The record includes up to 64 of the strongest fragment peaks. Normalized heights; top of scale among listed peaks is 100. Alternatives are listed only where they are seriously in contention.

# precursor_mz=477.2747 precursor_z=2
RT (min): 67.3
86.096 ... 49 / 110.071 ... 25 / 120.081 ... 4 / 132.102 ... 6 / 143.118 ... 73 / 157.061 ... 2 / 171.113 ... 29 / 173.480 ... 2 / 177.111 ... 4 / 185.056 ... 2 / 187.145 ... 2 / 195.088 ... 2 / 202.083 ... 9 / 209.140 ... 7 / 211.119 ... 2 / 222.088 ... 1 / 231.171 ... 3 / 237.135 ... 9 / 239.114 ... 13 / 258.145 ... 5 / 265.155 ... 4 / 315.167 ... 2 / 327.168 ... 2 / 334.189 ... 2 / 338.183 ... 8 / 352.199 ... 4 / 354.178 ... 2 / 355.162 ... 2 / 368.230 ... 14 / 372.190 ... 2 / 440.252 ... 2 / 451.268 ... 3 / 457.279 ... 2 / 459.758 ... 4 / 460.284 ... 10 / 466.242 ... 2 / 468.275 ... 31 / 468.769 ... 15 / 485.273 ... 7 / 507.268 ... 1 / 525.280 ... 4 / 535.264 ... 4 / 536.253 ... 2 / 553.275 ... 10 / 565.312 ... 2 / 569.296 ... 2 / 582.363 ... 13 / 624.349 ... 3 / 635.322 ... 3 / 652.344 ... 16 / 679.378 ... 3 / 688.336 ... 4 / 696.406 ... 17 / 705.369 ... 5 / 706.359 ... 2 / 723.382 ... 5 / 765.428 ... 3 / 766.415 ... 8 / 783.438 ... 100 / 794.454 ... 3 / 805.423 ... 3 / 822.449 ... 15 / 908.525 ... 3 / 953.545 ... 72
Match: GLSNLTHVL 99%
Modified residues: none
Chemical formula: C42H72N12O13
Precursor mass error: +0.7 ppm
Matched intensity: 84%
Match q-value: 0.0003
Protein: Melanoma antigen preferentially expressed in tumors (PRAME, P78395)
Taxon: Homo sapiens
Order not shown by the fragments: G1-L2
Marked peaks:
immonium L/I 86.096
immonium H 110.071
y1 132.102
a2 143.118
b2 171.113
internal SN 202.083
internal HV-CO 209.140
internal TH-CO 211.119
y2 231.171
internal HV 237.135
internal TH 239.114
b3 258.145
internal LSN 315.167
internal LTH-H2O 334.189
internal THV 338.183
internal LTH 352.199
b4-H2O 354.178
b4-NH3 355.162
y3 368.230
b4 372.190
y8-NH3++ 440.252
y4-H2O 451.268
a5 457.279
internal NLTH 466.242
precursor-H2O++ 468.275
b5 485.273
b6-NH3 569.296
y5 582.363
y6-NH3 679.378
y6 696.406
b7-H2O 705.369
b7-NH3 706.359
b7 723.382
y7-H2O 765.428
y7-NH3 766.415
y7 783.438
a8 794.454
b8-NH3 805.423
b8 822.449
precursor 953.545

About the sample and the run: The sample derives from Homo sapiens. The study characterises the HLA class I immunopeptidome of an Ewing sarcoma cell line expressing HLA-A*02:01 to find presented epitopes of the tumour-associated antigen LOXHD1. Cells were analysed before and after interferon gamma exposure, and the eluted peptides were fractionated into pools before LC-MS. Conditions of this sample: run type: fraction series; strain: SK-N-MC expressing HLA-A*02:01; material: cells; health: Ewing sarcoma; treatment: untreated; extract: HLA class I peptides (bb7.2 immunoprecipitation); fraction: 5. The samples were not digested with a protease. MS used: Orbitrap Fusion.